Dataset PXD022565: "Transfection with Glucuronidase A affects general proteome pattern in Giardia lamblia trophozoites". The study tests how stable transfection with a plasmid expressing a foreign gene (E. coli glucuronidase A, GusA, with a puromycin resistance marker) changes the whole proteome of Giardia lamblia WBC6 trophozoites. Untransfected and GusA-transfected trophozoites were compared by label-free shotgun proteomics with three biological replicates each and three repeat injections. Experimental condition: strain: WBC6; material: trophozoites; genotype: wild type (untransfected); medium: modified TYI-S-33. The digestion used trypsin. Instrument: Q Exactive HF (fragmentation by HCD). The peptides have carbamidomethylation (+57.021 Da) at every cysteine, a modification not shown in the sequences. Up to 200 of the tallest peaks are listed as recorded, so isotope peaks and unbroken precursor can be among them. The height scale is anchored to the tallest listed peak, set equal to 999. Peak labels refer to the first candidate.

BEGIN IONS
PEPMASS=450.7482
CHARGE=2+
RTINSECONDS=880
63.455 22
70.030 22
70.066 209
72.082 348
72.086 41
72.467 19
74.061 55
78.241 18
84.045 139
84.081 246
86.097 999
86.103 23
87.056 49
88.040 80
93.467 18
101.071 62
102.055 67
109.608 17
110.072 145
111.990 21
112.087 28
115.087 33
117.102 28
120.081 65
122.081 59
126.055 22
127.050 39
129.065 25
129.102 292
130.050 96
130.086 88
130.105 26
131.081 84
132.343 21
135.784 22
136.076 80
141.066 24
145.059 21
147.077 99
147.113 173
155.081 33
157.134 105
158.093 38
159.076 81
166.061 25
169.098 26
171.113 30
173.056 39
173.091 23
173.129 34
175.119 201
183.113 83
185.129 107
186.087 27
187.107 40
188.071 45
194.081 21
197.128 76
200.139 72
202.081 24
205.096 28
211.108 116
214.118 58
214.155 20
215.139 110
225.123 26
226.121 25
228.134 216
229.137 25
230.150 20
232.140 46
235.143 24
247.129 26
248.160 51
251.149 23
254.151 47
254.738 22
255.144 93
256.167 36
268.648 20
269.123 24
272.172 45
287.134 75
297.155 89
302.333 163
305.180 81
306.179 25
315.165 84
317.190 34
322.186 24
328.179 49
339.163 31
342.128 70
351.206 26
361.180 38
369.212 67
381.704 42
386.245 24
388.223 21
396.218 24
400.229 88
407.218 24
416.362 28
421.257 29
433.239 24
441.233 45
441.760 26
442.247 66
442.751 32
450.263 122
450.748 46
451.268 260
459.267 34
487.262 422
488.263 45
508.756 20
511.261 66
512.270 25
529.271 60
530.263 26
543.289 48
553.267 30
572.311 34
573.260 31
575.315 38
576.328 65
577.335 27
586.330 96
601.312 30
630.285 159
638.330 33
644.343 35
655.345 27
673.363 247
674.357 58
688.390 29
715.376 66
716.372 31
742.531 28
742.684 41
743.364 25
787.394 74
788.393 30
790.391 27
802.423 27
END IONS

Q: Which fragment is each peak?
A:
- y1, 175.119
- y2, 272.172
- y4, 400.229
- y5, 487.262
- y6, 586.330
- y7, 673.363
- b2, 228.134
- b3, 315.165
- y1-NH3, 158.093
- y2-NH3, 255.144
- y7-H2O, 655.345
- y7-H2O++, 328.179
- b2-NH3, 211.108
- b3-H2O, 297.155
- b4-H2O, 396.218
- a2, 200.139
- parent++, 450.748
- internal GA-CO, 101.071
- internal SG-H2O, 127.050
- internal GA, 129.065
- internal SG, 145.059
- internal AP, 169.098
- internal SV, 187.107
- internal NS, 202.081
- internal GAP, 226.121
- Imm-P, 70.066
- Imm-V, 72.082
- Imm-L/I, 86.097
- Imm-N, 87.056
- Imm-R-NH3, 112.087
- b2 M+1, 229.137
- y5 M+1, 488.263

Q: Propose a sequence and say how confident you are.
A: LNSVSGAPR (confidence 99%)
Looks chimeric with: LAAANAAAAR, 2+, precursor 450.26. Ions: b2 185.129, b3 256.167, y3 317.190, y5 459.267, y7 644.343